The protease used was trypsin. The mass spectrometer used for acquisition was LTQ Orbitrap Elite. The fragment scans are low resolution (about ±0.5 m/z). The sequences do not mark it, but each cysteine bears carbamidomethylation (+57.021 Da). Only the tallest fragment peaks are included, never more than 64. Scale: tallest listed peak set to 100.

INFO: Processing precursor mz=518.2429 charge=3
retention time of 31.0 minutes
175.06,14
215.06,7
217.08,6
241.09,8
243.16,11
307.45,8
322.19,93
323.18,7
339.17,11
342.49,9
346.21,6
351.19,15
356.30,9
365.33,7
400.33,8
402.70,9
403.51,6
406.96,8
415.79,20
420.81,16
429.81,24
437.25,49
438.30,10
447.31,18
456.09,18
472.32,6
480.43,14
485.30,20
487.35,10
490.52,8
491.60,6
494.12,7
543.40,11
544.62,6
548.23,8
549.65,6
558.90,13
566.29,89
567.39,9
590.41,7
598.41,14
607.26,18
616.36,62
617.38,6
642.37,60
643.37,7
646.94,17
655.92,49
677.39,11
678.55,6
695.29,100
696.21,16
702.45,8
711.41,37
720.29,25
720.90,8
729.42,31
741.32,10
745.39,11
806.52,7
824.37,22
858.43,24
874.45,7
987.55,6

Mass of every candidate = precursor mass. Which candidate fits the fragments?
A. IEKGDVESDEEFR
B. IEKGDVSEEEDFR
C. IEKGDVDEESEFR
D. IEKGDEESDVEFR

B = IEKGDVSEEEDFR.

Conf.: 99%
Fragment assignments:
175.06: y1
243.16: b2
322.19: y2
356.30: b7-H2O++
365.33: b7++
400.33: a4
420.81: b8-H2O++
429.81: b8++
437.25: y3
438.30: y3 isotope
447.31: y7-H2O++
456.09: y7++
485.30: b9-H2O++
494.12: b9++
543.40: b5
548.23: y4-H2O
558.90: b10++
566.29: y4
567.39: y4 isotope
607.26: b11-H2O++
616.36: b11++
642.37: b6
643.37: b6 isotope
646.94: y11-H2O++
655.92: y11++
677.39: y5-H2O
678.55: y5-H2O isotope
695.29: y5
696.21: y5 isotope
711.41: b7-H2O or y12-H2O++
720.29: y12++
729.42: b7
824.37: y6
858.43: b8
987.55: b9